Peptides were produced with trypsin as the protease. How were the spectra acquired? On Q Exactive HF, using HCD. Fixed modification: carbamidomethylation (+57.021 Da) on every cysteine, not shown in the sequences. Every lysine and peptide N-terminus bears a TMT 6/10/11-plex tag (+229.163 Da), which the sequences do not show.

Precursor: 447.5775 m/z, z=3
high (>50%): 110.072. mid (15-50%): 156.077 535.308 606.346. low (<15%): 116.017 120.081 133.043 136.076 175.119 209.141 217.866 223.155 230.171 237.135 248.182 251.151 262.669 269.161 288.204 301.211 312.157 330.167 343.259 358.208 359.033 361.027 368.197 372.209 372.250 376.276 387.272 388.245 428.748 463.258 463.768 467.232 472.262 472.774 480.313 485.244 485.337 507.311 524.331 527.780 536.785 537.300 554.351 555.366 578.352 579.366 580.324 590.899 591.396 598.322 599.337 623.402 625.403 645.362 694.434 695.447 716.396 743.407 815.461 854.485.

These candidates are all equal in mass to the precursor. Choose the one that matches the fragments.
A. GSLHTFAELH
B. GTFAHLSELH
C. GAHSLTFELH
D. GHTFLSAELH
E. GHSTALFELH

Option B: GTFAHLSELH.

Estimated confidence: 99%
Fragment ions:
110.072 imm. H
120.081 imm. F
156.077 y1
230.171 tag ion
251.151 y2-H2O
269.161 y2
312.157 LSE-H2O internal
330.167 LSE internal
368.197 y6++
372.209 b5++
388.245 b2
428.748 b6++
463.258 b7-H2O++
467.232 y4-H2O
472.262 b7++
485.244 y4
507.311 a3
527.780 y9++
535.308 b3
536.785 b8++
578.352 a4
598.322 y5
606.346 b4
743.407 b5